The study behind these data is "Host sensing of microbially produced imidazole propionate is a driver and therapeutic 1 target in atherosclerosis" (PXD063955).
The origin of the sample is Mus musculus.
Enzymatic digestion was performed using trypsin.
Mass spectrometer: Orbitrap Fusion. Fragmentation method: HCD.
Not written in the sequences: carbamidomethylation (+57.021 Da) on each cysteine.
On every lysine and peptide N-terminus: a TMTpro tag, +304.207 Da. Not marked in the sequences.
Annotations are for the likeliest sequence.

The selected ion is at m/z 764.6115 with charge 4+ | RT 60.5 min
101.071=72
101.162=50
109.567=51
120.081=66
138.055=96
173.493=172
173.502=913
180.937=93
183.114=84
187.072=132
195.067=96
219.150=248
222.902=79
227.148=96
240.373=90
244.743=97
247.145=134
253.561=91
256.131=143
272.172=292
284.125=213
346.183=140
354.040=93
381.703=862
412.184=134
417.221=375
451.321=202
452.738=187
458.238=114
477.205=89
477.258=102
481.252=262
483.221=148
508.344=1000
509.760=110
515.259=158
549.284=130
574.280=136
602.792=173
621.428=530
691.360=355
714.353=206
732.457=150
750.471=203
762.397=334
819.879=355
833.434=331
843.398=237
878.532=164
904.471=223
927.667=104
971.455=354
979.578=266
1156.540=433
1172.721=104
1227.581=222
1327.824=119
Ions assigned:
101.071: imm(Q)
272.172: y2
284.125: internal PGE
412.184: internal PGEQ
458.238: y4
483.221: internal PGEQA
515.259: y5
549.284: b2
691.360: b4
714.353: y8
762.397: b5
819.879: y19 2+
833.434: b6
843.398: y9
904.471: b7
971.455: y11
1156.540: y14
1227.581: y15
Putative peptide: DEAAAAAGGEGAAAPGEQAGGAGAEGAAGGEPR
Certainty: 0.90
Other candidates: none close
Modifications: only the fixed ones
Bonds covered: 14 of 32
Taxon: Mus musculus
Measured neutral mass: 3054.417 Da
Stretches of unproven order: D1-E2, G8-A14, P15-Q18, G20-A22, G23-A24, G26-A28, G30-E31, P32-R33